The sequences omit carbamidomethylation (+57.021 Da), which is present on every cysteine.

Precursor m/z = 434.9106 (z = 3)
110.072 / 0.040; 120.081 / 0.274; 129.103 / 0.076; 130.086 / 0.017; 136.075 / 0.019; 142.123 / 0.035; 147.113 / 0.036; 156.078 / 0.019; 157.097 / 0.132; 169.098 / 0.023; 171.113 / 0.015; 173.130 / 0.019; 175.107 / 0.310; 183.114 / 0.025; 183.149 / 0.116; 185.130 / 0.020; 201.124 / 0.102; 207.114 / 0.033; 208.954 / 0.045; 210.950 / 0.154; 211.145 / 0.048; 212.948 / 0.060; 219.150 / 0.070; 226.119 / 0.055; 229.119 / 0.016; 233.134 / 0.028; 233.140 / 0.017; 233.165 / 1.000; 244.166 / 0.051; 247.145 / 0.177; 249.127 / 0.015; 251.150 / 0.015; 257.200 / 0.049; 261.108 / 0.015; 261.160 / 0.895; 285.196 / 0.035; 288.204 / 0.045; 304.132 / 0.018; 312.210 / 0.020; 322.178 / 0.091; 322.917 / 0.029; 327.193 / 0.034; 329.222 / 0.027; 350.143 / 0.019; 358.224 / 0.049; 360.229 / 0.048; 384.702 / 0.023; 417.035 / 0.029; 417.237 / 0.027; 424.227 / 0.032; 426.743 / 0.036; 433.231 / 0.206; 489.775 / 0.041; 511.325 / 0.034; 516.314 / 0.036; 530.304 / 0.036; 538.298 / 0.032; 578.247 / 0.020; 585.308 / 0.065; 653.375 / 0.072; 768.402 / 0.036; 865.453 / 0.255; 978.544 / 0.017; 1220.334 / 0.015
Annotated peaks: 288.204 [y2 +IR]; 516.314 [y4 +VE]; 653.375 [y5 +H]; 327.193 [y5++]; 768.402 [y6 +D]; 384.702 [y6++]; 865.453 [y7 +P]; 433.231 [y7++]; 978.544 [y8 +L]; 489.775 [y8++]; 538.298 [y9++ +P]; 157.097 [b2 +VG]; 424.227 [y7-H2O++]; 129.103 [a2]; 110.072 [Imm-H]
Best match: VGAPLPDHVEIR (prob. 0.99)
Calculated monoisotopic mass: 1301.7092 Da | Precursor mass error: +0.6 ppm | Cleavages seen: 8 of 11 | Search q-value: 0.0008 | From protein: Basement membrane-specific heparan sulfate proteoglycan core protein isoform X1 (hspg2, A0A8M9PWV8) | Taxon: Danio rerio | Measured neutral mass: 1301.710 Da

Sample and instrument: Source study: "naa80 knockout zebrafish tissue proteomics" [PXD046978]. The sample analysed here came from Danio rerio. Sample details: material: gut; genotype: wild type. Proteins were cut into peptides with trypsin. Spectra were recorded on Orbitrap Exploris 480 using HCD fragmentation.